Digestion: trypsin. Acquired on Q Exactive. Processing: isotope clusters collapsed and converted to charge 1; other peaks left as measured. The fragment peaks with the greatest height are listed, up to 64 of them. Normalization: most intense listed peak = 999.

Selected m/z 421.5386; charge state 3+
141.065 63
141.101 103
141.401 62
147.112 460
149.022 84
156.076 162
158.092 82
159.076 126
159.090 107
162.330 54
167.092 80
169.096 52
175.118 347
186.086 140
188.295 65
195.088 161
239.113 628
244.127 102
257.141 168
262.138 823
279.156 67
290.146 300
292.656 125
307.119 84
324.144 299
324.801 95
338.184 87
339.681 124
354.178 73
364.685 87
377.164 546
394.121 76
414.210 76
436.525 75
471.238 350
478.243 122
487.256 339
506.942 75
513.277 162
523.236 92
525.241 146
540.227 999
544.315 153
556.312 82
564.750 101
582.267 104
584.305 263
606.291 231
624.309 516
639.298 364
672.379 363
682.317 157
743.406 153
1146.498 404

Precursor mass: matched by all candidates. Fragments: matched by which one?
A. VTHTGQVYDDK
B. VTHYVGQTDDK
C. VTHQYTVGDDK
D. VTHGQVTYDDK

VTHTGQVYDDK, candidate A. b and y ions that find a matching peak: 8 for A, 5 for B, 5 for C and 6 for D.

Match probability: 99%
Ions assigned: 141.065 [int TG-H2O]; 147.112 [y1+]; 158.092 [int GQ-CO]; 159.076 [int TG]; 186.086 [int GQ]; 239.113 [int TH]; 244.127 [y2-H2O+]; 262.138 [y2+]; 338.184 [b3+]; 377.164 [y3+]; 394.121 [int YDD]; 478.243 [b5-H2O+]; 523.236 [y9-NH3++]; 540.227 [y4+]; 582.267 [y10++]; 606.291 [b6-H2O+]; 624.309 [b6+]; 639.298 [y5+]; 1146.498 [y10-NH3+]